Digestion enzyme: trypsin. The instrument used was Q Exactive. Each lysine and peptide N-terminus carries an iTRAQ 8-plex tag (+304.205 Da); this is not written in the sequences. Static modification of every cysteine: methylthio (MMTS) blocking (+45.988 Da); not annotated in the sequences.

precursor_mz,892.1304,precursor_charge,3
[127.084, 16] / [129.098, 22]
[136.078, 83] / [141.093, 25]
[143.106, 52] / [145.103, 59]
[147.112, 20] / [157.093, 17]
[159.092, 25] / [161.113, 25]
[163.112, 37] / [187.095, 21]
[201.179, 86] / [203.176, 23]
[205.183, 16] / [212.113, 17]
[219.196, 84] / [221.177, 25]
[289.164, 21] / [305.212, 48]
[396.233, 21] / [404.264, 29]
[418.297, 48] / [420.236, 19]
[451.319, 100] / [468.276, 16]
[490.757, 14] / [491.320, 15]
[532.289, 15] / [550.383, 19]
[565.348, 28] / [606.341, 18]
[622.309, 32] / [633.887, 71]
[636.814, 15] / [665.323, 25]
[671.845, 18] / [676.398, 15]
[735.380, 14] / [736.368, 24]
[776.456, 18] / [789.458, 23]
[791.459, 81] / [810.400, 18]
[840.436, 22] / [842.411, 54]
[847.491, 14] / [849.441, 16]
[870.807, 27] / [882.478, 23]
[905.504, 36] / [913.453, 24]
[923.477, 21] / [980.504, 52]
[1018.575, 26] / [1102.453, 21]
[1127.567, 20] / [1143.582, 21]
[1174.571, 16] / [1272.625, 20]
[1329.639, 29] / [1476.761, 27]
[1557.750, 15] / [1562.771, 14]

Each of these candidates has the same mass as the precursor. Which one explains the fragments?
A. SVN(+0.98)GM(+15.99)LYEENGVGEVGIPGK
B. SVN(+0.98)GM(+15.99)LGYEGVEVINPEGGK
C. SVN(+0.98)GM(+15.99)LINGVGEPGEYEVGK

Choice B (SVN(+0.98)GM(+15.99)LGYEGVEVINPEGGK). b and y ions matched in the spectrum: 5 for A, 14 for B and 5 for C.

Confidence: 98%
Matched peaks:
451.32: y(1) +K
791.46: y(5)
396.23: y(5)++
905.50: y(6) +N
1018.58: y(7) +I
491.32: b(2) +SV
606.34: b(3) +N(+0.98)
810.40: b(5) +GM(+15.99)
923.48: b(6) +L
980.50: b(7) +G
1143.58: b(8) +Y
1272.63: b(9) +E
1329.64: b(10) +G
1557.75: b(12) +VE
676.40: y(4)-H2O
870.81: precursor-CH4SO+++
136.08: imm. Y
305.21: whole tag